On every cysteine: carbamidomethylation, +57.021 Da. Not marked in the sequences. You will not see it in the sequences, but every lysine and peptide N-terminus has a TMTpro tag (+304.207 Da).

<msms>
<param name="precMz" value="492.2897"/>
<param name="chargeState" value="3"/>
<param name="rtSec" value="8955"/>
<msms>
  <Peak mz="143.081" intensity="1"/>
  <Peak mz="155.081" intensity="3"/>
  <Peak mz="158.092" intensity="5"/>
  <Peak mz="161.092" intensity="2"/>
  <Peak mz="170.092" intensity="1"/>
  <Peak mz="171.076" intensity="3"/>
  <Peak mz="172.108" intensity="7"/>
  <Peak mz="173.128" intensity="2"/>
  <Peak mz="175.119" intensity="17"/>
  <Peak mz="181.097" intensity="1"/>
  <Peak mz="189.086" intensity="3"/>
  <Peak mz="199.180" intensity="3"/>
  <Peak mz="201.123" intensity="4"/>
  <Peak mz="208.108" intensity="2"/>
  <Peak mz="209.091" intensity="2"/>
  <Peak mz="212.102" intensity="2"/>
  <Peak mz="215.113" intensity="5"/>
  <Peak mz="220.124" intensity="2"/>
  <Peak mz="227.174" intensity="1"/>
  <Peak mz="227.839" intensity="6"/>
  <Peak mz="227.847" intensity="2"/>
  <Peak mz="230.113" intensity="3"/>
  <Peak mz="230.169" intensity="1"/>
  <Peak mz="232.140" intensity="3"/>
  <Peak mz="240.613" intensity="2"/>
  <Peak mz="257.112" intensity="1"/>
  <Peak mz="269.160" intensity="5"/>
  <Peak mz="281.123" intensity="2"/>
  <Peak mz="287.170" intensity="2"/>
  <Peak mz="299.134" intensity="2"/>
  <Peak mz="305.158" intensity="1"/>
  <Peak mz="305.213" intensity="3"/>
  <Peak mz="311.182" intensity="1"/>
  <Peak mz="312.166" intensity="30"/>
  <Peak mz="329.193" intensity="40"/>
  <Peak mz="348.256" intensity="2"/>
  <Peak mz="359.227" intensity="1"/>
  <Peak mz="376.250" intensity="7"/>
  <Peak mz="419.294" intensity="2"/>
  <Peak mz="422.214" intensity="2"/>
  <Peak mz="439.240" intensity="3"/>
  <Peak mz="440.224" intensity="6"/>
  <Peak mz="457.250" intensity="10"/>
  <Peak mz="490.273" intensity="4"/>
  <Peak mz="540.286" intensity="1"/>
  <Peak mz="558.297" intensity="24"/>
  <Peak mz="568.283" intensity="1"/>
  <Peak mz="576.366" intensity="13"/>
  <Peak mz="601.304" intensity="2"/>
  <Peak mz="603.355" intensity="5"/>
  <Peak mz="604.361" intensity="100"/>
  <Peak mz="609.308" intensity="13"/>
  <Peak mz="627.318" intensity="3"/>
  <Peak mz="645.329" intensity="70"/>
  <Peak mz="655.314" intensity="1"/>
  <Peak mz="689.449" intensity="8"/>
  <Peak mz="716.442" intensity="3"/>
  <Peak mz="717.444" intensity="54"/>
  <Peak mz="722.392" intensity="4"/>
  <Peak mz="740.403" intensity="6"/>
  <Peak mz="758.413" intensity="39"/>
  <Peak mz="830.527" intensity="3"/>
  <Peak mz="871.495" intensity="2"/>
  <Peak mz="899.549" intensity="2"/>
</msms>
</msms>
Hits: {"ADLLLSTQPGR": 0.99}
Theoretical neutral mass: 1473.8476 Da
Source protein: Amino acid transporter heavy chain SLC3A2 (SLC3A2, P08195)
Residues: 593-603
Taxon: Homo sapiens
Order not fixed by the main ion series: D2-L3
What each peak is: 155.081 int(PG), 158.092 y1-NH3+, 161.092 int(ST-CO), 171.076 int(ST-H2O), 173.128 int(LS-CO), 175.119 y1+, 189.086 int(ST), 199.180 int(LL-CO), 201.123 int(LS), 212.102 int(TQ-H2O), 215.113 y2-NH3+, 227.174 int(LL), 230.113 int(TQ), 232.140 y2+, 305.213 tag ion, 311.182 y3-H2O+, 312.166 y3-NH3+, 329.193 y3+, 348.256 a1+, 376.250 b1+, 439.240 y4-H2O+, 440.224 y4-NH3+, 457.250 y4+, 540.286 y5-H2O+, 558.297 y5+, 576.366 a3+, 604.361 b3+, 627.318 y6-H2O+, 645.329 y6+, 689.449 a4+, 717.444 b4+, 740.403 y7-H2O+, 758.413 y7+, 830.527 b5+, 871.495 y8+, 899.549 b6-H2O+

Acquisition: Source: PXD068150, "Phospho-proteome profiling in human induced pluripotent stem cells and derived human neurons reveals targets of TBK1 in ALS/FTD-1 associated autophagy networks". The sample was prepared from Homo sapiens. Sample conditions: method: TMTpro 18-plex, Orbitrap HCD MS2. Peptides were produced with trypsin as the protease. Fragment ions were generated by HCD.